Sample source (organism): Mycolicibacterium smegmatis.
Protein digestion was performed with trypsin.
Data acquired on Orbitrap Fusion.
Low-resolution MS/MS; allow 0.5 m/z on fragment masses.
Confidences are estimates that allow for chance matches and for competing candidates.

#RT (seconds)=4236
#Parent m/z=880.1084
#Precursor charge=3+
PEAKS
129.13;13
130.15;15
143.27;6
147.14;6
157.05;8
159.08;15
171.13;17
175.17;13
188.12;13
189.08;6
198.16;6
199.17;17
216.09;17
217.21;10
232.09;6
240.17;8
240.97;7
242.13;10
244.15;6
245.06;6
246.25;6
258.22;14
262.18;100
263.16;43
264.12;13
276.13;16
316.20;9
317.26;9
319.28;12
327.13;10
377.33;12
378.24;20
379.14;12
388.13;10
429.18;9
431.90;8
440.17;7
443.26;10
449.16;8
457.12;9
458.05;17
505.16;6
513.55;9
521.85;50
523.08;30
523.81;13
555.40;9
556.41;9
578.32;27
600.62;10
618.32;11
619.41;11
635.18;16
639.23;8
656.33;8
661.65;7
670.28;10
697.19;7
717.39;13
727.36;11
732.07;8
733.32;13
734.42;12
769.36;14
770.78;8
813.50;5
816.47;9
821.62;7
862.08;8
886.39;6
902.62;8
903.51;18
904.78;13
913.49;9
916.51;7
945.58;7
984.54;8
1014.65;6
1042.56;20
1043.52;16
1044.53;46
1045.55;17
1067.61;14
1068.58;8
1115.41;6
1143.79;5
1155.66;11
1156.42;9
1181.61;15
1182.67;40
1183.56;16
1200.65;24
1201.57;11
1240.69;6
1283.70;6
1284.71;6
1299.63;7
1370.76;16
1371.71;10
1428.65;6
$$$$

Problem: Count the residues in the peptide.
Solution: The peptide is 24 residues long.

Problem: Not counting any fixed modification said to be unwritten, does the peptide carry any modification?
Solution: No modification to report.

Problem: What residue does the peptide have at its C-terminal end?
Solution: It is lysine (K).

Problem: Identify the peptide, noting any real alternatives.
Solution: TREPGGEWELLAVGVPGDREVDEK 99%

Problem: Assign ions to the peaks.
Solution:
129.13 → y1-H2O+
147.14 → y1+
159.08 → imm(W)
240.17 → b2-H2O+
258.22 → b2+
262.18 → b5-H2O++
276.13 → y2+
521.85 → b9++
578.32 → b10++
670.28 → b12++
717.39 → b20+++
727.36 → b7+
913.49 → b8+
1042.56 → b9+
1043.52 → b9+ iso1
1044.53 → y9+
1045.55 → y9+ iso1
1155.66 → b10+
1200.65 → y11+
1201.57 → y11+ iso1
1240.69 → a11+
1299.63 → y12+
1370.76 → y13+
1371.71 → y13+ iso1